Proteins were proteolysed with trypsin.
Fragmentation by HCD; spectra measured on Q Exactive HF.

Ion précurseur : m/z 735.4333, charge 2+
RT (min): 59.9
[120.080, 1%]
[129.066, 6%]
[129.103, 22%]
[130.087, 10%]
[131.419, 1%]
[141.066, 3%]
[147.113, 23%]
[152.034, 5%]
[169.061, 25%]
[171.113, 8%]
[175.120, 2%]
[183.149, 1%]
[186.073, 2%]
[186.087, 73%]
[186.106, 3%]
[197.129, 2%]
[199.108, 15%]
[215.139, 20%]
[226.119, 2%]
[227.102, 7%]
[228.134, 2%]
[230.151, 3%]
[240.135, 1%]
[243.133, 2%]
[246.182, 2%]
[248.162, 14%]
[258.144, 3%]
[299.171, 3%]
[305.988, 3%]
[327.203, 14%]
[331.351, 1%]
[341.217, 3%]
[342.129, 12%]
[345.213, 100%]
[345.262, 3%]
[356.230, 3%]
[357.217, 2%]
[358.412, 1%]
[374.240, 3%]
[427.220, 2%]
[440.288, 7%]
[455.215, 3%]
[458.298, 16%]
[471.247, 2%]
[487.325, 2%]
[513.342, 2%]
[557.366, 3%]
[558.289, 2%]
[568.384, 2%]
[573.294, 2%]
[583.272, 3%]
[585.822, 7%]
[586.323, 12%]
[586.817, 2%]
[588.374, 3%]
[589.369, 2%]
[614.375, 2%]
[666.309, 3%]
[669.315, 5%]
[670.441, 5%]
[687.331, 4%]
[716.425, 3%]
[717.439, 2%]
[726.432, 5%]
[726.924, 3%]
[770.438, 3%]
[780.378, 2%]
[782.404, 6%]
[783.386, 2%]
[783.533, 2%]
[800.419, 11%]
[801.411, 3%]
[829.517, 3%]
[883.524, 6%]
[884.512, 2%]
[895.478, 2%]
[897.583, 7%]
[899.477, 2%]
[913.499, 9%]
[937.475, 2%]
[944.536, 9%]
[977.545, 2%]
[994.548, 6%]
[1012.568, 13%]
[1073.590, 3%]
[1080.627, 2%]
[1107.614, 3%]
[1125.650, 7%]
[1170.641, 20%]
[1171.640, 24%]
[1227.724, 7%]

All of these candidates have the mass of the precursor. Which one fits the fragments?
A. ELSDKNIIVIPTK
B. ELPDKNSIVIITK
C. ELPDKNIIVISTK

Candidate A. The b and y ion matches total 18 for A, 6 for B and 6 for C.

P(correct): 99%
Ions assigned:
- 129.10: y1-H2O
- 130.09: y1-NH3
- 147.11: y1
- 171.11: internal-PT-CO
- 199.11: internal-PT
- 215.14: a2
- 228.13: internal-NI
- 230.15: y2-H2O
- 243.13: b2
- 248.16: y2
- 327.20: y3-H2O
- 341.22: internal-NII
- 345.21: y3
- 356.23: internal-KNI
- 440.29: y4-H2O
- 458.30: y4
- 513.34: y9^2+
- 557.37: y5
- 573.29: b5
- 614.38: y11^2+
- 669.32: b6-H2O
- 670.44: y6
- 687.33: b6
- 726.43: p-H2O^2+
- 726.92: p-NH3^2+
- 782.40: b7-H2O
- 783.39: b7-NH3
- 783.53: y7
- 800.42: b7
- 895.48: b8-H2O
- 897.58: y8
- 913.50: b8
- 994.55: b9-H2O
- 1012.57: b9
- 1125.65: b10
- 1227.72: y11
Likely also present: GQIPEDIQTIQVK/2 at m/z 734.90, with b2 186.09, y2 246.18, b3 299.17, y3 374.24, y4 487.33, y5 588.37, y6 716.43, y7 829.52, y8 944.54, y9 1073.59, y10 1170.64